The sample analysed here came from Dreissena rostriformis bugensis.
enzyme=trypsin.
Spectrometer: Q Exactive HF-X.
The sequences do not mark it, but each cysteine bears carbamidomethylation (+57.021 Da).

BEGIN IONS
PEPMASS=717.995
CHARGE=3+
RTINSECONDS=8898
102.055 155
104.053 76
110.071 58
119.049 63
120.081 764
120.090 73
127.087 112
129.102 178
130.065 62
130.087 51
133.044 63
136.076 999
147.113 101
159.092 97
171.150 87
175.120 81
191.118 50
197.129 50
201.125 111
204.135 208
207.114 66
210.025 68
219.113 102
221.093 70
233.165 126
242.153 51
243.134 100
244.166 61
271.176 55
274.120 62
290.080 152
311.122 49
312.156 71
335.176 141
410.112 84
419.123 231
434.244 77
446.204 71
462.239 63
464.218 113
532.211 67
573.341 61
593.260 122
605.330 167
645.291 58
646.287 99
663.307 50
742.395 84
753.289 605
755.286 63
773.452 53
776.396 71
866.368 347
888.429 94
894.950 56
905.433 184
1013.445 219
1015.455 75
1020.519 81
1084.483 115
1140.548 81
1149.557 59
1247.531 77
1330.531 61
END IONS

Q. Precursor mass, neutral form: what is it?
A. 2150.963 Da, i.e. (m/z − 1.00728) × 3.

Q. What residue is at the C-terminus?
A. It is lysine (K).

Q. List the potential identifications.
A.
  YGAGLSNLEYAFICEEMGK (99%)

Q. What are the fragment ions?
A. 147.113 = y1 +K | 204.135 = y2 +G | 335.176 = y3 +M | 464.218 = y4 +E | 593.260 = y5 +E | 753.289 = y6 +C | 866.368 = y7 +I | 1013.445 = y8 +F | 1084.483 = y9 +A | 221.093 = b2 +YG | 462.239 = b5 +AGL | 663.307 = b7 +SN | 776.396 = b8 +L | 905.433 = b9 +E | 129.102 = y1-H2O | 130.087 = y1-NH3 | 446.204 = y4-H2O | 274.120 = b3-H2O | 646.287 = b7-NH3 | 434.244 = a5 | 191.118 = internal AF-CO | 201.125 = internal LS | 219.113 = internal AF | 243.134 = internal LE | 290.080 = internal CE | 419.123 = internal CEE | 532.211 = internal ICEE | 102.055 = immonium E | 104.053 = immonium M | 120.081 = immonium F | 133.044 = immonium C(cam) | 136.076 = immonium Y

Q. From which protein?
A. Acyl-CoA dehydrogenase (DPMN_187919, A0A9D4DPW6, Dreissena polymorpha), residues 83 to 101.